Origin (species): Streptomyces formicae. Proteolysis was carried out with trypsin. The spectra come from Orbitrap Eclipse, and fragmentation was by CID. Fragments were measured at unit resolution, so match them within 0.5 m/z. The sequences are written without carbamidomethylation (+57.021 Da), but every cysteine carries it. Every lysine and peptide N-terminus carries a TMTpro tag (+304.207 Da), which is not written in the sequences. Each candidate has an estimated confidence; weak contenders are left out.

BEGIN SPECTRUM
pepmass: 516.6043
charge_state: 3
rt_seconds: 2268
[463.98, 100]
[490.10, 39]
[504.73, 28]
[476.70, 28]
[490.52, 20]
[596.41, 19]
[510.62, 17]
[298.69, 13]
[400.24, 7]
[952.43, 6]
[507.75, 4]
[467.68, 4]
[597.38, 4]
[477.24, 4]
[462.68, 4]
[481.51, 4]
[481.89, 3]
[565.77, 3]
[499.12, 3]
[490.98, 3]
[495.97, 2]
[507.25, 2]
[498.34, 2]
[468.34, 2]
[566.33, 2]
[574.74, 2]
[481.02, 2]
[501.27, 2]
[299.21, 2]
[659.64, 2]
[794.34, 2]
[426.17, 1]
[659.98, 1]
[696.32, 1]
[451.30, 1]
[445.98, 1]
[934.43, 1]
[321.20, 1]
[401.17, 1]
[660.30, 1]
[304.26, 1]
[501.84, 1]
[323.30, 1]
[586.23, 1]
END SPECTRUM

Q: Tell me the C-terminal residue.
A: Arginine, symbol R.

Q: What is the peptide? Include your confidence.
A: TTDGDGTPVPQR
Confidence: very strong
Also possible: none

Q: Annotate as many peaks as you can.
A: 298.69 [y(5)(2+)]; 400.24 [y(3)]; 401.17 [y(3) M+1]; 463.98 [y(9)(2+)]; 467.68 [b(7)-H2O(2+)]; 476.70 [b(7)(2+)]; 499.12 [y(4)]; 507.25 [b(2)]; 510.62 [precursor-H2O(3+)]; 565.77 [b(9)-H2O(2+)]; 596.41 [y(5)]; 597.38 [y(5) M+1]; 952.43 [b(7)]

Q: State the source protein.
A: Transcriptional regulator, TetR family (KY5_1550c, A0A291Q4V8), residues 4 to 15.